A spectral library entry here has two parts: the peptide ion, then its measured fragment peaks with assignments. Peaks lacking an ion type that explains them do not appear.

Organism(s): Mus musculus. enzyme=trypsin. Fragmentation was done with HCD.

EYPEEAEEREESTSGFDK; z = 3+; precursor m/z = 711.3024
147.113, 671 "y1";
199.071, 127 "int. ES-H2O";
199.108, 1252 "int. PE-CO";
217.082, 259 "int. ES";
227.102, 2040 "int. PE";
262.139, 901 "y2";
265.118, 5078 "a2";
275.102, 606 "b2-H2O";
293.113, 746 "b2";
356.144, 1069 "int. PEE";
372.155, 143 "b3-H2O";
409.209, 167 "y3";
427.183, 138 "y8-NH3^2";
466.230, 421 "y4";
553.263, 418 "y5";
556.226, 225 "int. PEEAE";
578.267, 287 "y10^2";
613.934, 10000 "y16^3";
642.787, 1082 "y11^2";
698.302, 160 "y12-H2O^2";
707.305, 577 "y12^2";
741.343, 436 "y7";
742.827, 2395 "y13^2";
798.344, 611 "y14-H2O^2";
807.349, 4019 "y14^2";
862.867, 798 "y15-H2O^2";
870.389, 116 "y8";
871.871, 3923 "y15^2";
911.394, 515 "y16-H2O^2";
920.397, 8540 "y16^2"
Assignment confidence: 99%

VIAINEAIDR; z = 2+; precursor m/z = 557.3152
84.045, 471 "E-H2O immonium";
86.097, 7964 "L/I immonium";
87.056, 217 "N immonium";
102.055, 819 "E immonium";
157.133, 1495 "int. IA-CO";
175.119, 2837 "y1";
185.128, 978 "int. IA";
185.165, 9399 "a2";
213.160, 5142 "b2";
228.134, 261 "int. IN";
244.093, 282 "int. NE";
284.197, 2742 "b3";
315.129, 199 "int. NEA";
403.229, 511 "y3";
474.267, 1107 "y4";
603.308, 777 "y5";
700.326, 200 "y6-NH3";
717.351, 4866 "y6";
830.436, 3125 "y7";
884.452, 183 "y8-NH3";
901.473, 10000 "y8";
1014.556, 231 "y9"
Assignment confidence: 99%

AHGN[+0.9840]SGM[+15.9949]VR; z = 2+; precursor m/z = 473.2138
157.108, 192 "y1-H2O";
175.119, 768 "y1";
181.108, 2385 "a2";
209.103, 10000 "b2";
266.125, 878 "b3";
405.696, 2407 "y8-CH4SO^2";
437.696, 5786 "y8^2";
441.214, 2681 "precursor-CH4SO^2";
501.278, 995 "y5-CH4SO";
565.276, 1893 "y5";
673.326, 6157 "y7-CH4SO";
680.306, 327 "y6";
737.324, 6802 "y7"
Assignment confidence: 99%

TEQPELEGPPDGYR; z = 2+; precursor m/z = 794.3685
175.119, 720 "y1";
199.108, 586 "int. PE-CO";
203.103, 1975 "a2";
227.103, 1548 "int. PE";
231.097, 2190 "b2";
240.097, 380 "int. EQ-H2O";
258.107, 386 "int. EQ";
340.186, 789 "int. PEL";
359.156, 1548 "b3";
395.204, 2688 "y3";
469.229, 679 "int. PELE";
607.282, 457 "y5";
615.294, 1760 "y11^2";
670.317, 2347 "y12-H2O^2";
704.336, 2408 "y6";
761.357, 5708 "y7";
872.393, 357 "y8-H2O";
890.400, 3208 "y8";
1003.485, 2142 "y9";
1132.527, 987 "y10";
1229.579, 10000 "y11";
1340.611, 431 "y12-NH3"
Assignment confidence: 99%